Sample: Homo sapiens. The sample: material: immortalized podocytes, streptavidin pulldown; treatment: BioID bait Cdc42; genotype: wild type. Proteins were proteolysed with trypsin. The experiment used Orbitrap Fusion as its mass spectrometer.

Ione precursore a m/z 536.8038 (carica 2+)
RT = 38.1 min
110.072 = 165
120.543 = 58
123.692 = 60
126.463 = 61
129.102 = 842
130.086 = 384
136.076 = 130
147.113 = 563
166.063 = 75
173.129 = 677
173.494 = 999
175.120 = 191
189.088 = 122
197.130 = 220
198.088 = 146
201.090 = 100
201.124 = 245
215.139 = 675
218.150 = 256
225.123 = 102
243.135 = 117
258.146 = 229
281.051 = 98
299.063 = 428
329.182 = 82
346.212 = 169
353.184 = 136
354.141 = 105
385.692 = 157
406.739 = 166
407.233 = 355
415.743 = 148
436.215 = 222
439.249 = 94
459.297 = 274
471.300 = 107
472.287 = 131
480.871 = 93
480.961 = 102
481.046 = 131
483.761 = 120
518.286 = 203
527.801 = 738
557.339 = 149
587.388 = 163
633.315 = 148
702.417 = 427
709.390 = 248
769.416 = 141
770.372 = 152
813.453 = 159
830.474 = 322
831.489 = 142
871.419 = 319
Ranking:
- ELQDKLQAK - near certain
Chemical formula: C46H81N13O16
Error: +0.6 ppm
Intensity explained: 52%
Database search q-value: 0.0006
Protein: Ankycorbin (RAI14, Q9P0K7)
Species: Homo sapiens
Measured neutral mass: 1071.593 Da
Matched peaks: y1-H2O = 129.102 | y1-NH3 = 130.086 | y1 = 147.113 | y2-NH3 = 201.124 | a2 = 215.139 | y2 = 218.150 | b2-H2O = 225.123 | b2 = 243.135 | y3-NH3 = 329.182 | y3 = 346.212 | b3-H2O = 353.184 | y7-H2O^2 = 406.739 | y7-NH3^2 = 407.233 | y7^2 = 415.743 | y4 = 459.297 | y8^2 = 472.287 | p-H2O^2 = 527.801 | y5 = 587.388 | y6 = 702.417 | b6-H2O = 709.390 | y7-NH3 = 813.453 | y7 = 830.474
Further peaks fit a co-eluting peptide: SITHDIEEK (2+, m/z 536.27): y4 = 518.286 | y5 = 633.315 | y6 = 770.372 | y7 = 871.419